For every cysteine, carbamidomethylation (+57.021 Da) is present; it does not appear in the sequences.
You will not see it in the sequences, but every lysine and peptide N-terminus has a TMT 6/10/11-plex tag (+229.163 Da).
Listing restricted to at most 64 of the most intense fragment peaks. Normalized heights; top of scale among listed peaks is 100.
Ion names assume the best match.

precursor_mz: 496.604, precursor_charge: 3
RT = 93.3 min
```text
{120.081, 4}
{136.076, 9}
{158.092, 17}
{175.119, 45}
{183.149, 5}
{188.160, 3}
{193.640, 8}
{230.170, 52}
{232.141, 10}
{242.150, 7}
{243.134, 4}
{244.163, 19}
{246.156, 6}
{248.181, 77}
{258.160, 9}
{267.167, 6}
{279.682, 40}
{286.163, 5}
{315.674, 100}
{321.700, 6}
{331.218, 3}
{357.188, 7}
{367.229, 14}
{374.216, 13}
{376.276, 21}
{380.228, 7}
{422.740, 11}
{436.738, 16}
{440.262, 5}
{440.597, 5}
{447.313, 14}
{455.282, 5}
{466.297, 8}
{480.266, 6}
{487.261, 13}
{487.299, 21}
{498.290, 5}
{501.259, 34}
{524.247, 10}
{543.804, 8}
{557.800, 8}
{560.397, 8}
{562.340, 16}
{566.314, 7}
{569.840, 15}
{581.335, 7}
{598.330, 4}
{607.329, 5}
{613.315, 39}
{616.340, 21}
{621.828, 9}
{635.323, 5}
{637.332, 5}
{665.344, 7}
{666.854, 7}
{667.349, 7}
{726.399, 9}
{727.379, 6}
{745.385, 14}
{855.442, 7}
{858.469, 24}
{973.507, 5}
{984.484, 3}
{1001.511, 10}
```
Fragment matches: 175.119 [y1]; 246.156 [y2]; 374.216 [y3]; 487.299 [y4]; 616.340 [y5]; 745.385 [y6]; 858.469 [y7]; 193.640 [b1(2+)]; 258.160 [b2(2+)]; 315.674 [b3(2+)]; 436.738 [b5(2+)]; 1001.511 [b6]; 501.259 [b6(2+)]; 557.800 [b7(2+)]; 621.828 [b8(2+)]; 158.092 [y1-NH3]; 357.188 [y3-NH3]; 598.330 [y5-H2O]; 727.379 [y6-H2O]; 498.290 [b2-NH3]; 613.315 [b3-NH3]; 726.399 [b4-NH3]; 855.442 [b5-NH3]; 984.484 [b6-NH3]; 242.150 [int(LQ)]; 243.134 [int(LE)]; 230.170 [tag ion]
ID: REDLEELQAR 0.99
Mods: only the fixed ones
Formula: C59[13C]4H107N18[15N]O22
Monoisotopic mass: 1486.7943 Da
Matched intensity: 55%
Bonds covered: 9 of 9
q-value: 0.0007
Organism: Homo sapiens
Measured neutral mass: 1486.790 Da
Specificity: one end was not made by the enzyme
Order not shown by the fragments: none

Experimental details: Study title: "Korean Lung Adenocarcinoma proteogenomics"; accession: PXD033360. This one is from Homo sapiens. Recorded for this sample: material: lung tissue; clinical group: never-smoker lung adenocarcinoma without EGFR or ALK alteration; extract: tryptic peptides, high-pH reversed-phase fraction, global proteome; fraction: 6. Peptides were produced with trypsin as the protease. For these measurements the instrument was Q Exactive and fragmentation was done by HCD.